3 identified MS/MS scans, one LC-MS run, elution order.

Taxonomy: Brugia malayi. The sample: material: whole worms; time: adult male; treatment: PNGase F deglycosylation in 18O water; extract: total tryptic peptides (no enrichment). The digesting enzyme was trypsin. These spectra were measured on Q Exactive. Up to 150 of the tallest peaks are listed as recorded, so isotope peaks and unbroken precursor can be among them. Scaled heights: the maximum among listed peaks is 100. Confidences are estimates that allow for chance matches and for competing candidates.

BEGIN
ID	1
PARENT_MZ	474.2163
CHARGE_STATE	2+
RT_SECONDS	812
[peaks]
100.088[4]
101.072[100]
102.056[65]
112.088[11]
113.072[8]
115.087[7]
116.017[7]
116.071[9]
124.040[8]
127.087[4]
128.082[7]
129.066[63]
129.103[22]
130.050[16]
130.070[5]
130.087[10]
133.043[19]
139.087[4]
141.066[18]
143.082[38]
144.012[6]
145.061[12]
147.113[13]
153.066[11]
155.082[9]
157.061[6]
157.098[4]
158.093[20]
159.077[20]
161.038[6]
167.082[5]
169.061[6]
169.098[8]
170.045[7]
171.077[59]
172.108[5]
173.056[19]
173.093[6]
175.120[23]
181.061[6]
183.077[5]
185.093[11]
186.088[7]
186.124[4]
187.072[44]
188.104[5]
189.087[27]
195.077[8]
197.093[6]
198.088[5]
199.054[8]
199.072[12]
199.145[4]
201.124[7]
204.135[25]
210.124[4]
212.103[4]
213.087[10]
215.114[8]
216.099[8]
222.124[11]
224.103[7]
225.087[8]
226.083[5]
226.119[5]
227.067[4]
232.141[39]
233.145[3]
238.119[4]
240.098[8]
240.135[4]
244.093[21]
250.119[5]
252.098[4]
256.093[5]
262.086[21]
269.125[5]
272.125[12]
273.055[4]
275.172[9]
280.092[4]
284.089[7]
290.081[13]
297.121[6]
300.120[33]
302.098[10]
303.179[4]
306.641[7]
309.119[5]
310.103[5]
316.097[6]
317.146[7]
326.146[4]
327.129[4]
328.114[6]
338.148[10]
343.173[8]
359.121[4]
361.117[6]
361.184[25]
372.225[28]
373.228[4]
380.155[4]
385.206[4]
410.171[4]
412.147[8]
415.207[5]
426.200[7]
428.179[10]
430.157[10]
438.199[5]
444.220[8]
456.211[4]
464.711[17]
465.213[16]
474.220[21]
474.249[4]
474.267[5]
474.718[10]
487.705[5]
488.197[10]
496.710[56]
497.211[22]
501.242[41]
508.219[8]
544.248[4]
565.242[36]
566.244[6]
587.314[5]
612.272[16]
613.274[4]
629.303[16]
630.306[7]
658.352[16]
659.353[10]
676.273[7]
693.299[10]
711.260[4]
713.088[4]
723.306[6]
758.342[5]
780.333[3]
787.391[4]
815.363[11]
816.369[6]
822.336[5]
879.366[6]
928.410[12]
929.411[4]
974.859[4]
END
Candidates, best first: {"C[+57.0215]EATNPAGK": 0.90}
Peak annotations: 102.056 (Imm-E) | 129.103 (y1-18) | 130.087 (y1-17) | 133.043 (a1) | 147.113 (y1) | 186.124 (y2-18) | 204.135 (y2) | 262.086 (a2) | 275.172 (y3) | 290.081 (b2) | 361.117 (b3) | 372.225 (y4) | 373.228 (y4+i) | 474.220 (precursor^2) | 474.718 (precursor^2+i) | 587.314 (y6) | 658.352 (y7) | 659.353 (y7+i) | 787.391 (y8)

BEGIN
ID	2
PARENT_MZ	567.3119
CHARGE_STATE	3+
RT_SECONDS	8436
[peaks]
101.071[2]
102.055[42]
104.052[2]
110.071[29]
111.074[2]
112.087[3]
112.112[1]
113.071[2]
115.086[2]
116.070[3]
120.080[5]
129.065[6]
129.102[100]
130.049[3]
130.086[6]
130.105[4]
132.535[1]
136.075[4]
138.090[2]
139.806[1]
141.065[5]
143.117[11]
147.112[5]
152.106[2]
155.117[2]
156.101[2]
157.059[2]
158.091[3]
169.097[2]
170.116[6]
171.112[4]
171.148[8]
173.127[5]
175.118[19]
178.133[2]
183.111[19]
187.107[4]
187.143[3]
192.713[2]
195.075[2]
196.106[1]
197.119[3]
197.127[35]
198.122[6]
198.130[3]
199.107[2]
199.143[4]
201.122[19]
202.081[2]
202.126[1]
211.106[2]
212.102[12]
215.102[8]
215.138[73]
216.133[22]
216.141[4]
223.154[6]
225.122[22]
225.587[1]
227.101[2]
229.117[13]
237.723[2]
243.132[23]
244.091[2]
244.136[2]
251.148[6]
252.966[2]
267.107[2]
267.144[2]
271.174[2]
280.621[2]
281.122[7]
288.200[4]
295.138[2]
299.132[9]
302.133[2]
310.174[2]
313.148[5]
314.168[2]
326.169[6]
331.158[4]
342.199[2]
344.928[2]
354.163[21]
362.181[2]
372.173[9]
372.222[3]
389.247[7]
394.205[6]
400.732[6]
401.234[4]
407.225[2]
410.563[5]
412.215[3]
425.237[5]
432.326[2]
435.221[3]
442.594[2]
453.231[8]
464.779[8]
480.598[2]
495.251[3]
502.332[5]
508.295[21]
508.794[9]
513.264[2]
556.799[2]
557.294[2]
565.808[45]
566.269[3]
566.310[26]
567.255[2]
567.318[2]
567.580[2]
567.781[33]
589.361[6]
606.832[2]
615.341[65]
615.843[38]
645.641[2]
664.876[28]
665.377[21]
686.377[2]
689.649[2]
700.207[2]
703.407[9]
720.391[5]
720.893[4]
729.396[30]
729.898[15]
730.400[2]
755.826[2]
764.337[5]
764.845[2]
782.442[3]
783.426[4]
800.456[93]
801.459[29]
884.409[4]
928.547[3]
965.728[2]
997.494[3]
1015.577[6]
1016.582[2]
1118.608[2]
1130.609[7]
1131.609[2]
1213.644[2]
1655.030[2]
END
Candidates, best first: {"ELEVVDSKPNSITLR": 0.99}
Peak annotations: 102.055 (a1) | 112.087 (Imm-R-17) | 158.091 (y1-17) | 171.148 (internal VV-28) | 173.127 (internal SI-28) | 175.118 (y1) | 183.111 (internal SI-18) | 187.107 (internal VD-28) | 198.122 (internal SK-18) | 199.143 (internal VV) | 201.122 (internal SI) | 202.081 (internal NS) | 202.126 (internal SI+i) | 211.106 (internal EV-18) | 212.102 (internal PN) | 215.102 (internal VD) | 215.138 (a2) | 216.133 (internal SK) | 216.141 (a2+i) | 225.122 (b2-18) | 229.117 (internal EV) | 243.132 (b2) | 244.136 (b2+i) | 271.174 (y2-17) | 281.122 (internal PNS-18) | 288.200 (y2) | 299.132 (internal PNS) | 302.133 (internal VDS) | 313.148 (internal DSK-18) | 314.168 (internal VVD) | 331.158 (internal DSK) | 342.199 (internal LEV) | 354.163 (b3-18) | 372.173 (b3) | 372.222 (y3-17) | 389.247 (y3) | 400.732 (y7^2) | 401.234 (y7^2+i) | 412.215 (internal PNSI) | 453.231 (b4-18) | 464.779 (y8^2) | 502.332 (y4) | 508.295 (y9^2) | 508.794 (y9^2+i) | 513.264 (internal PNSIT) | 556.799 (y10-18^2) | 557.294 (y10-17^2) | 589.361 (y5) | 606.832 (y11-17^2) | 615.341 (y11^2) | 615.843 (y11^2+i) | 664.876 (y12^2) | 665.377 (y12^2+i) | 686.377 (y6-17) | 703.407 (y6) | 720.391 (y13-18^2) | 720.893 (y13-18^2+i) | 729.396 (y13^2) | 729.898 (y13^2+i) | 730.400 (y13^2+2i) | 782.442 (y7-18) | 783.426 (y7-17) | 800.456 (y7) | 801.459 (y7+i) | 928.547 (y8) | 1015.577 (y9) | 1016.582 (y9+i) | 1130.609 (y10) | 1131.609 (y10+i)

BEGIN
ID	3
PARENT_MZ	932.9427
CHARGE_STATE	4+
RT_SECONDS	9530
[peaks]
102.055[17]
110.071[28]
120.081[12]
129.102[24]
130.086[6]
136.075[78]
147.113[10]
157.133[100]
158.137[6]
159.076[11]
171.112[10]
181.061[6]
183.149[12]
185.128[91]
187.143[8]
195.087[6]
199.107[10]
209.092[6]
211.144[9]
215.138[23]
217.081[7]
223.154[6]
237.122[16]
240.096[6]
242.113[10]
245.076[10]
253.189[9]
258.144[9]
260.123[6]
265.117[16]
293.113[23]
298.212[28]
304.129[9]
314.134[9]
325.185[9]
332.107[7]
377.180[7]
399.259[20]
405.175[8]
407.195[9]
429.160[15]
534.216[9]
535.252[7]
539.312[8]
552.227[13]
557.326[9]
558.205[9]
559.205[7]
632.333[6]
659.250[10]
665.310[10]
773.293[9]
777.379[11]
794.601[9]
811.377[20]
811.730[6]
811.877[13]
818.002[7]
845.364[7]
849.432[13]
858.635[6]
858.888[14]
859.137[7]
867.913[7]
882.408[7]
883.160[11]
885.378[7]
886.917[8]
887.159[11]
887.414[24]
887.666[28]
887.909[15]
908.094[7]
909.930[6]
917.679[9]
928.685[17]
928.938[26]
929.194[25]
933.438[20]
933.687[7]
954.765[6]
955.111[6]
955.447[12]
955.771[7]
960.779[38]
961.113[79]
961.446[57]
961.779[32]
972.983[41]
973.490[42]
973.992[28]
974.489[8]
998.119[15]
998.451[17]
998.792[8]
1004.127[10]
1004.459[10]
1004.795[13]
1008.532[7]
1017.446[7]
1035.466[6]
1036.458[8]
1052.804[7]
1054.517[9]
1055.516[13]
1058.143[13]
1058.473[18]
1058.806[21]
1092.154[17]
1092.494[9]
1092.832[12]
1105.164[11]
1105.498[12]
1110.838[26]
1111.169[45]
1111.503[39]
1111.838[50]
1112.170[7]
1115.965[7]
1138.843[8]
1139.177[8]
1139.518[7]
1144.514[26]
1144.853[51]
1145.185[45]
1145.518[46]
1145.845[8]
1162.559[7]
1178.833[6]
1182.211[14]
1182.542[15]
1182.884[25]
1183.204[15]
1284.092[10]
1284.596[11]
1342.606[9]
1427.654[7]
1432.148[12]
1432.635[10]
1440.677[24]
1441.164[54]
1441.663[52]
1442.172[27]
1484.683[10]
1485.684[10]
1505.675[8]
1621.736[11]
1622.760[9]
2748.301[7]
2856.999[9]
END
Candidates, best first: {"AIITGTYEPTDDETNYPILHGYTKEEIEQMEK": 0.99}
Peak annotations: 102.055 (Imm-E) | 110.071 (Imm-H) | 129.102 (y1-18) | 130.086 (y1-17) | 136.075 (Imm-Y) | 147.113 (y1) | 157.133 (a2) | 158.137 (a2+i) | 159.076 (internal TG) | 171.112 (internal PT-28) | 183.149 (internal PI-28) | 185.128 (b2) | 187.143 (internal IT-28) | 195.087 (internal HG) | 199.107 (internal PT) | 211.144 (internal PI) | 215.138 (internal IT) | 217.081 (internal TD) | 237.122 (internal TY-28) | 242.113 (internal TGT-18) | 245.076 (internal DE) | 258.144 (y2-18) | 260.123 (internal TGT) | 265.117 (internal TY) | 293.113 (internal YE) | 298.212 (b3) | 314.134 (internal PTD) | 332.107 (internal TDD) | 399.259 (b4) | 407.195 (y3) | 429.160 (internal PTDD) | 535.252 (y4) | 539.312 (b6-18) | 557.326 (b6) | 558.205 (internal PTDDE) | 559.205 (internal PTDDE+i) | 659.250 (internal PTDDET) | 777.379 (y6) | 811.377 (y13^2) | 811.877 (y13^2+i) | 849.432 (b8) | 858.635 (y29^4) | 858.888 (y29^4+i) | 859.137 (y29^4+2i) | 867.913 (y14^2) | 928.685 (precursor-17^4) | 928.938 (precursor-17^4+i) | 929.194 (precursor-17^4+2i) | 960.779 (y24^3) | 961.113 (y24^3+i) | 961.446 (y24^3+2i) | 961.779 (y24^3+3i) | 972.983 (y16^2) | 973.490 (y16^2+i) | 973.992 (y16^2+2i) | 974.489 (y16^2+3i) | 1017.446 (y8-18) | 1035.466 (y8) | 1054.517 (y17^2) | 1058.143 (y26^3) | 1058.473 (y26^3+i) | 1058.806 (y26^3+2i) | 1110.838 (y28^3) | 1111.169 (y28^3+i) | 1111.503 (y28^3+2i) | 1111.838 (y28^3+3i) | 1144.514 (y29^3) | 1144.853 (y29^3+i) | 1145.185 (y29^3+2i) | 1145.518 (y29^3+3i) | 1162.559 (b11) | 1182.211 (y30^3) | 1182.542 (y30^3+i) | 1182.884 (y30^3+2i) | 1284.092 (y21^2) | 1284.596 (y21^2+i) | 1427.654 (y11) | 1432.148 (y24-17^2) | 1440.677 (y24^2) | 1484.683 (y12) | 1485.684 (y12+i)